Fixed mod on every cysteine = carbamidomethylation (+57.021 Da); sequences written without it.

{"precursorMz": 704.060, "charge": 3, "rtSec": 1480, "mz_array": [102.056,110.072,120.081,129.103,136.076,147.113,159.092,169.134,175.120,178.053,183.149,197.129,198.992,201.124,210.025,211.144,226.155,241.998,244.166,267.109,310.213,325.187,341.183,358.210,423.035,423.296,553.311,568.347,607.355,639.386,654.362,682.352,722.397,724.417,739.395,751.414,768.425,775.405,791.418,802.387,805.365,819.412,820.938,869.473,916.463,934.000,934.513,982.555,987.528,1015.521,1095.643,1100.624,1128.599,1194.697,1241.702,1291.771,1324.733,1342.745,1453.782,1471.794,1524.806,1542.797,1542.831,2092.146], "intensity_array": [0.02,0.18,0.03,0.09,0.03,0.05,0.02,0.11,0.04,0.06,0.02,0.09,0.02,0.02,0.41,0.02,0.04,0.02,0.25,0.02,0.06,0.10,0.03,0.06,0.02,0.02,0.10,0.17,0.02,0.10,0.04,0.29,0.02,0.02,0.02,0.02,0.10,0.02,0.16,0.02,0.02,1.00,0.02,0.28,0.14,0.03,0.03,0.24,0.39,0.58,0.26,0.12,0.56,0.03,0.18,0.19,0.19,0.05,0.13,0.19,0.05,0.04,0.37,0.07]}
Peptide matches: {"RVAPEEHPVILTEAPLNPK": 0.50, "RVAPEEHPVLLTEAPLNPK": 0.50}
The sequence fits with Ile and with Leu.
Precursor neutral mass: 2109.158 Da
Identified fragments under the best match: 102.056: immonium E, 110.072: immonium H, 120.081: b(2)-NH3++, 129.103: y(1)-H2O+, 147.113: y(1)+, 169.134: internal PV-CO, 183.149: internal PL-CO, 197.129: internal PV, 211.144: internal PL, 226.155: y(2)-H2O+, 244.166: y(2)+, 267.109: internal EH, 310.213: internal PVI, 325.187: internal PLN, 341.183: y(3)-NH3+, 358.210: y(3)+, 423.296: internal PVIL, 553.311: b(5)+, 568.347: y(5)+, 639.386: y(6)+, 654.362: a(6)+, 682.352: b(6)+, 768.425: y(7)+, 791.418: a(7)+, 802.387: b(7)-NH3+, 819.412: b(7)+, 869.473: y(8)+, 916.463: b(8)+, 934.000: b(17)++, 982.555: y(9)+, 1015.521: b(9)+, 1095.643: y(10)+, 1194.697: y(11)+, 1241.702: b(11)+, 1291.771: y(12)+, 1324.733: b(12)-H2O+, 1342.745: b(12)+, 1453.782: b(13)-H2O+, 1471.794: b(13)+, 1524.806: b(14)-H2O+, 1542.831: b(14)+

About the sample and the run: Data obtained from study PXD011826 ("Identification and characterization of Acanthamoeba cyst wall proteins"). Derived from Acanthamoeba castellanii str. Neff. Sample details: strain: Neff; material: purified mature cyst walls. Proteolytic enzyme: trypsin.